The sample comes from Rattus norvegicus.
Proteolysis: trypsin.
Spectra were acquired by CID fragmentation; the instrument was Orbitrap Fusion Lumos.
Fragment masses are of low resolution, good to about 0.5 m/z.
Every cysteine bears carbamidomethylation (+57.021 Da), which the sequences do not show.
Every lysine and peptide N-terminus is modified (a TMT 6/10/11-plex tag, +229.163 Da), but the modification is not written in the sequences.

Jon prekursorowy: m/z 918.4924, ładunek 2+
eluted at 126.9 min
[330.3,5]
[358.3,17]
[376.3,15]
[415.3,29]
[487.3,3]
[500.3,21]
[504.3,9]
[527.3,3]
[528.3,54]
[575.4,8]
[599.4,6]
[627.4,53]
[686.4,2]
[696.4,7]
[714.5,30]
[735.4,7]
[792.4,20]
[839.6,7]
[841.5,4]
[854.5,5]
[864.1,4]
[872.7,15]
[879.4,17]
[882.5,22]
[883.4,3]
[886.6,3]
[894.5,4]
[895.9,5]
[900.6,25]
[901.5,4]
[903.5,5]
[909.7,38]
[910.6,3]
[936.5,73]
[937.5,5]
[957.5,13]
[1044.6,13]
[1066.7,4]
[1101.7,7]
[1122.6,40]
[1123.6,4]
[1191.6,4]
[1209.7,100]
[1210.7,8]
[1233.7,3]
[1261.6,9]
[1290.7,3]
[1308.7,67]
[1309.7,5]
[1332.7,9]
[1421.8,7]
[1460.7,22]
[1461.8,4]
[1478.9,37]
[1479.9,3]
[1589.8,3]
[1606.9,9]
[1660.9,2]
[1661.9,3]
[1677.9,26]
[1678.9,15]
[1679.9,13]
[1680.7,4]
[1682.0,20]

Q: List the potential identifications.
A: QGIVSWGSGCAQK
Reliability: 99%

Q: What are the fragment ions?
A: 376.3: y(1), 504.3: y(2), 575.4: y(3), 735.4: y(4), 792.4: y(5), 879.4: y(6), 936.5: y(7), 1122.6: y(8), 1209.7: y(9), 1308.7: y(10), 1421.8: y(11), 1478.9: y(12), 358.3: b(1), 415.3: b(2), 528.3: b(3), 627.4: b(4), 714.5: b(5), 900.6: b(6), 957.5: b(7), 1044.6: b(8), 1101.7: b(9), 1261.6: b(10), 1332.7: b(11), 1460.7: b(12), 487.3: y(2)-NH3, 1191.6: y(9)-H2O, 1290.7: y(10)-H2O, 696.4: b(5)-H2O, 882.5: b(6)-H2O, 330.3: a(1), 500.3: a(3), 599.4: a(4), 686.4: a(5), 1233.7: a(10), 909.7: precursor-H2O++, 901.5: b(6) 13C, 937.5: y(7) 13C, 1123.6: y(8) 13C, 1210.7: y(9) 13C, 1309.7: y(10) 13C, 1479.9: y(12) 13C

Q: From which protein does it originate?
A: Serine protease 1 (PRSS1, P00760, Bos taurus), residues 211 to 223.